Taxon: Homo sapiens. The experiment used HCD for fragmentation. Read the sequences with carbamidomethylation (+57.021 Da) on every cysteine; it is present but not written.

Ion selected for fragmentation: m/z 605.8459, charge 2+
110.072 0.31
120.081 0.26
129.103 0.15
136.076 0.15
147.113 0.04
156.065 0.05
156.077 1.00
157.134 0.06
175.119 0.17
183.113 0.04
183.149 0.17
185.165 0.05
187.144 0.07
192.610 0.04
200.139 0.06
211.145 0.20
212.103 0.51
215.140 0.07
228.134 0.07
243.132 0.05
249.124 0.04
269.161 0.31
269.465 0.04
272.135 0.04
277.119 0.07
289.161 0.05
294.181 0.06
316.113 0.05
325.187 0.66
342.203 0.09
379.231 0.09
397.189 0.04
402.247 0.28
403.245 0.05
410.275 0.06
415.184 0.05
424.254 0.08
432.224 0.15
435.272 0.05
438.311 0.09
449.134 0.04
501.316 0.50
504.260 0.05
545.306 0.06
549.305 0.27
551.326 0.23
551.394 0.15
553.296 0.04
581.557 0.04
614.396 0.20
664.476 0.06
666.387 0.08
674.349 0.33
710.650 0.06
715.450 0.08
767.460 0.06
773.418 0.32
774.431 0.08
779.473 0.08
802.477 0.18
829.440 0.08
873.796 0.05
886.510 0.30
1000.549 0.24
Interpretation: LPNLVELYLH - 0.99
PTMs: none
Molecular formula: C58H91N13O15
Monoisotopic mass: 1209.6758 Da
Bonds covered: 9 of 9
From protein: Leucine-rich repeat-containing protein 28 (LRRC28, Q86X40)
Location: 64-73
Protein's organism: Homo sapiens
Neutral mass: 1209.677 Da
Order taken from the database: none
Labelled peaks: imm. H 110.072 | imm. Y 136.076 | y1 156.077 | a2 183.149 | internal-NL-CO 200.139 | b2 211.145 | internal-PN 212.103 | internal-NL 228.134 | y2 269.161 | b3 325.187 | internal-LVE 342.203 | internal-PNLV 424.254 | y3 432.224 | y4 545.306 | y9++ 549.305 | internal-PNLVE 553.296 | b6 666.387 | y5 674.349 | y6 773.418 | b7 779.473 | y7 886.510 | y8 1000.549